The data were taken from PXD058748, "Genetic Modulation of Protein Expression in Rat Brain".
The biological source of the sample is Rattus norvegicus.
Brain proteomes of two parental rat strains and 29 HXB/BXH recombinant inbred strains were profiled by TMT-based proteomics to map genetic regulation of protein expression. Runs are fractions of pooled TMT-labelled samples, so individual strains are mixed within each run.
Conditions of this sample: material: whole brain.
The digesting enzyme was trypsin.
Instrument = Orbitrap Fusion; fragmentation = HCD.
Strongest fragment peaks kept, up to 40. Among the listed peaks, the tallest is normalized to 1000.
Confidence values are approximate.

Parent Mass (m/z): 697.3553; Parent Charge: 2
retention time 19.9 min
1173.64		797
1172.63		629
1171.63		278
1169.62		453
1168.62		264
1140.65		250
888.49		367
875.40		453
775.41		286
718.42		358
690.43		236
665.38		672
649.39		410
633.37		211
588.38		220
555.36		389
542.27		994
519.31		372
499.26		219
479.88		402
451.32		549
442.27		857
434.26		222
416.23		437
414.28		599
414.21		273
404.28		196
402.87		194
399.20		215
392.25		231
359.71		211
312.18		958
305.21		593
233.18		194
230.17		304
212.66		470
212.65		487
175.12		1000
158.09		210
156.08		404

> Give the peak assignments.
* 158.09 = y1-NH3
* 175.12 = y1
* 305.21 = tag ion
* 312.18 = y2
* 404.28 = b1
* 519.31 = b2
* 542.27 = y4
* 875.40 = y7

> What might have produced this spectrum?
1. (+304.21)-VDFADTEHR | firm

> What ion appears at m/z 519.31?
The annotation at m/z 519.31 is b2, which stands for the first 2 residues (VD), charge 1+.

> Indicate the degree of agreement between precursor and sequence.
The calculated value is m/z 697.3552, and the resulting error is +0.2 ppm.

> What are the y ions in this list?
y1, y2, y4 and y7.